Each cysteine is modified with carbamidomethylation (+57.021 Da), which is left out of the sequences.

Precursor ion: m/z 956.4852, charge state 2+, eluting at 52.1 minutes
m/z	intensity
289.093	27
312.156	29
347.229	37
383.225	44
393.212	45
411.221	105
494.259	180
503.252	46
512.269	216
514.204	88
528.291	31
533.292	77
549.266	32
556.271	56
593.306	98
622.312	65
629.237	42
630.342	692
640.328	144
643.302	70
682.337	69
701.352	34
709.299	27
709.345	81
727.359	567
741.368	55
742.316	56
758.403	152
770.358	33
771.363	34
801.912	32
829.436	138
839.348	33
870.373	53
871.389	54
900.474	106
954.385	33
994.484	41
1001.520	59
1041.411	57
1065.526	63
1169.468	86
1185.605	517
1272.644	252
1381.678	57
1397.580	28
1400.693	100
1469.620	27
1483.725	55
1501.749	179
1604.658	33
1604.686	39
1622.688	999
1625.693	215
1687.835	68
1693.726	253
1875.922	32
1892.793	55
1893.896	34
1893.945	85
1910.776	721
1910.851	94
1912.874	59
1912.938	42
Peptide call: (-17.03)-QISVTQSPSTAAQPGETVK
Confidence: firm, 99%
Modified residues: cyclisation to pyroglutamate on the N-terminus
Formula: C81H134N22O31
Precursor error: -1.4 ppm
Bond coverage: 13 of 18
Residues the ladder does not order: Q1-I2, P8-S9, G15-E16, T17-K19
Identified fragments: 630.342: y6, 727.359: b7, 1185.605: y12, 1272.644: y13, 512.269: b5, 494.259: b5-H2O, 1501.749: y15, 758.403: y7, 640.328: b6, 829.436: y8, 900.474: y9, 411.221: b4, 1400.693: y14, 593.306: y12^2+, 709.345: b7-H2O, 533.292: y5, 1687.835: y17, 622.312: b6-H2O, 1065.526: b11-H2O, 1001.520: y10, 556.271: int(PSTAAQ), 1483.725: y15-H2O, 741.368: y7-NH3, 393.212: b4-H2O, 383.225: a4, 994.484: b10-H2O, 347.229: y3, 312.156: b3
Probably co-isolated: GCAPGADLQSNMCELCK (2+, m/z 955.89): 289.093: b3, 514.204: b6, 549.266: y4, 709.299: y5, 742.316: b8, 870.373: b9, 954.385: y7, 1041.411: y8, 1169.468: y9, 1397.580: y11, 1622.688: y14, 1693.726: y15

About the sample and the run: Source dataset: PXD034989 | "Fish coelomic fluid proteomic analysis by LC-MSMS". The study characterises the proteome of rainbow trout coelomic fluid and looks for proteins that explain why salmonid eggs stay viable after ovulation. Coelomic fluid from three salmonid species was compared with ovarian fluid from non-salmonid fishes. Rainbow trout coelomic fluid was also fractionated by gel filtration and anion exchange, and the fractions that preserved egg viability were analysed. For digestion, trypsin was used. The mass spectrometer used for acquisition was timsTOF Pro.